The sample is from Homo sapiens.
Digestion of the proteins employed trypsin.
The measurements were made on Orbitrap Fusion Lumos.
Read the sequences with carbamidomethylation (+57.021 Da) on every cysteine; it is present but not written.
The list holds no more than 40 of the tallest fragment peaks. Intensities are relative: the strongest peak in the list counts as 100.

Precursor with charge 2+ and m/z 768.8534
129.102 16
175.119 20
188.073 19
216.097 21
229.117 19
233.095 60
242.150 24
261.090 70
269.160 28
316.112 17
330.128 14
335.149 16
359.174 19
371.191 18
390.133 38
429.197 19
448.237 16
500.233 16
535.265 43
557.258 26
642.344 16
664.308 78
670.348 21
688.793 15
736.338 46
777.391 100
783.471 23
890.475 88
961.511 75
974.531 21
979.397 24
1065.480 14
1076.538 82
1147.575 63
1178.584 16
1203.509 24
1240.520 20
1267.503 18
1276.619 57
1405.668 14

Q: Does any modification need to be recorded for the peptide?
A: No, there is none to report.

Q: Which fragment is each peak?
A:
175.119,y1
335.149,y2
448.237,y3
535.265,y4
664.308,y5
777.391,y6
890.475,y7
961.511,y8
1076.538,y9
1147.575,y10
1276.619,y11
1405.668,y12
261.090,b2
390.133,b3
233.095,a2
316.112,int EAD
330.128,int EEA
371.191,int ADAL

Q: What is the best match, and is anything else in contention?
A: MEEADALIESLCR
Estimated confidence: 99%
Other possibilities: none

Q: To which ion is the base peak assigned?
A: m/z 777.391 = y6; the last 6 residues (IESLCR), charge 1+.

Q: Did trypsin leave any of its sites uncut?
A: No missed sites.